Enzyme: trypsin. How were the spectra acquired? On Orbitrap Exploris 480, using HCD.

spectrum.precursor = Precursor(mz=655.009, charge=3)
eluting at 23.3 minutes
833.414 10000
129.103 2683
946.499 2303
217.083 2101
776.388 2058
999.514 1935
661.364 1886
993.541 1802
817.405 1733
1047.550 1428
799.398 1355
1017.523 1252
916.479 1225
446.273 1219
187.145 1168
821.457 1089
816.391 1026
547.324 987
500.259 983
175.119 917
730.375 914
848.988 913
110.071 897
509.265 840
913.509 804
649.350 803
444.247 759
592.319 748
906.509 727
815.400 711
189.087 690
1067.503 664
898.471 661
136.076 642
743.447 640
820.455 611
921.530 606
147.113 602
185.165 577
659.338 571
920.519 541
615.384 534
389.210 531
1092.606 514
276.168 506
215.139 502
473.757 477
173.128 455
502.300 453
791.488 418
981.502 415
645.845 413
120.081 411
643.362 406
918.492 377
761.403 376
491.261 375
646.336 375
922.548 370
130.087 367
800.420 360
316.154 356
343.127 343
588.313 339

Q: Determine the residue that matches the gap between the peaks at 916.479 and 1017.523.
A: Difference 101.044, in line with threonine (T) (residue mass 101.048).

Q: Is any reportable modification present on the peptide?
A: No.

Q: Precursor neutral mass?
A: 1962.005 Da = 3 × (m/z − 1.00728).

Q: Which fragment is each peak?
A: 833.414 y8; 946.499 y9; 776.388 y7; 999.514 b11-H2O; 661.364 y6; 817.405 b9; 1047.550 y10; 799.398 b9-H2O; 1017.523 b11; 916.479 b10; 446.273 y4; 187.145 TI-CO internal; 816.391 y8-NH3; 547.324 y5; 500.259 b11-H2O^2; 175.119 y1; 730.375 b8; 509.265 b11^2; 815.400 y8-H2O; 189.087 ST internal; 898.471 b10-H2O; 659.338 b7; 276.168 y2; 215.139 TI internal; 473.757 y9^2; 643.362 y6-H2O; 343.127 b4-H2O

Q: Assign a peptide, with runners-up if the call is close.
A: DGSTGKLASVTIGDNTGITR
Conf.: 99%

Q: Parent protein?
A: Replication protein A (rpa, Q6LYF9, Methanococcus maripaludis), residues 93 to 112.